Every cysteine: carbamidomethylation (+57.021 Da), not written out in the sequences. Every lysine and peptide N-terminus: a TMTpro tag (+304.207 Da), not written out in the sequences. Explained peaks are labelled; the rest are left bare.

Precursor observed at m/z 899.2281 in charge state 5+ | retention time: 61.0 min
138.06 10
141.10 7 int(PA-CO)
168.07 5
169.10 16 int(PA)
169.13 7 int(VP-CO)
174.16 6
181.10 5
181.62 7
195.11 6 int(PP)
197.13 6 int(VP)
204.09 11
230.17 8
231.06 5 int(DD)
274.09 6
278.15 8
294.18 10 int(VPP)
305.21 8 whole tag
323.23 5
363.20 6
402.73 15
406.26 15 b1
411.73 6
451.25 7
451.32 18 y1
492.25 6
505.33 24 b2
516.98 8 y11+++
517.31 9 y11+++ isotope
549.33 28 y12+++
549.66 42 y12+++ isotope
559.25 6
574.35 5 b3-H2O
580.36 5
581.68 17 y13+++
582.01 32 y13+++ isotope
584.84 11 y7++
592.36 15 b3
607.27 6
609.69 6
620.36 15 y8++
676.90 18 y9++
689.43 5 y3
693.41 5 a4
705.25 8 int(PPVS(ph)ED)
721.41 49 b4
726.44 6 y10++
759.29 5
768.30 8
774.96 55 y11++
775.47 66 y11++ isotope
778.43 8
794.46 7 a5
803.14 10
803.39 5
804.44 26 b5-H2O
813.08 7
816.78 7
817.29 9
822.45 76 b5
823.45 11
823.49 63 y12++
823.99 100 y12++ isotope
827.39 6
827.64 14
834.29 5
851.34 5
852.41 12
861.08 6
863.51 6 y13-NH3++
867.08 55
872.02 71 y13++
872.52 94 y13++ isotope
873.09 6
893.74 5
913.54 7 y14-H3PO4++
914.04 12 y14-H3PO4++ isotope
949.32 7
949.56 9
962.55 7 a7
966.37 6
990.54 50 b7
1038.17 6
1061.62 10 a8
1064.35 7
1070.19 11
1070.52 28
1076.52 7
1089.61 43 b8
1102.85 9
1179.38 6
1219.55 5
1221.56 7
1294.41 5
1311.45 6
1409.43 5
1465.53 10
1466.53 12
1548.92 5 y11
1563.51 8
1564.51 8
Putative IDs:
  TVSETPAVPPVS(ph)EDEDDDDDAT(ph)PPPVIAPRPEHTK (confident)
Mods: phosphorylation on S12 and phosphorylation on T22
Formula: C175[13C]14H299N43[15N]4O74P2
Theoretical neutral mass: 4491.0905 Da
Share of listed intensity explained: 70%
Backbone bonds with an ion: 16 of 34
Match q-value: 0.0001
Protein: non-specific serine/threonine protein kinase (Pak1, G5E884)
Measured neutral mass: 4491.104 Da
Residues whose order the peaks leave open: P6-A7, P9-T22, P29-E32, H33-T34

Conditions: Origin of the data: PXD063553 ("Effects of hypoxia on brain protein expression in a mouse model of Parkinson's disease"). Organism(s): Mus musculus. The sample: strain: C57BL/6J; material: substantia nigra; extract: phosphopeptide enrichment (Fe-NTA); method: TMTpro multiplex, Orbitrap LC-MS/MS; mixed conditions: alpha-synuclein monomer or preformed fibril injection, normoxia (21% oxygen) or hypoxia (11% oxygen). Enzyme: trypsin. Fragmentation used: HCD.